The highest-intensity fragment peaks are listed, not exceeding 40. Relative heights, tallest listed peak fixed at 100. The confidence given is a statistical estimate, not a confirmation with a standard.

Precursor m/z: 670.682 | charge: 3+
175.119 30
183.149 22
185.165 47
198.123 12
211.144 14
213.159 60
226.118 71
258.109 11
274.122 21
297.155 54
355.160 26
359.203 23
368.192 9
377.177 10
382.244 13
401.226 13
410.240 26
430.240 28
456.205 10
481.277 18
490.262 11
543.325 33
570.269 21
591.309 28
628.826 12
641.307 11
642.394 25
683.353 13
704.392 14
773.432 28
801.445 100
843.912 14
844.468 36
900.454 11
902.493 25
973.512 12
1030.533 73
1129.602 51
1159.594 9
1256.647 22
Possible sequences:
  LC[Carbamidomethyl]PQAIAPQETPLTLSDR: high, 99%
Molecular formula: C86H144N24O29S; Calculated mass: 2009.0252 Da; Intensity explained: 43%; Protein match: Esterase EstC, putative (SPOA0433, Q5LKE8); Measured neutral mass: 2009.024 Da
Fragment assignments:
175.119: y1
377.177: y3
490.262: y4
591.309: y5
704.392: y6
801.445: y7
401.226: y7(2+)
902.493: y8
1159.594: y10
1256.647: y11
628.826: y11(2+)
274.122: b2
570.269: b5
683.353: b6
297.155: internal PQA
355.160: internal PQE
410.240: internal PQAI
456.205: internal PQET
481.277: internal PQAIA
Probable co-eluting peptide: VLVGEAMVLAPSR/2 at m/z 671.38, with b2 213.159, y3 359.203, y4 430.240, y5 543.325, y6 642.394, y7 773.432, y8 844.468, y9 973.512, y10 1030.533, y11 1129.602

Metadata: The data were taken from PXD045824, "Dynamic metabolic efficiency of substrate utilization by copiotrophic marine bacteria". Species listed for the study: Alteromonas macleodii and Ruegeria pomeroyi DSS-3. The sample: strain: DSS-3; material: cells; medium: acetate. The enzyme used for digestion was trypsin. The mass spectrometer was Orbitrap Fusion.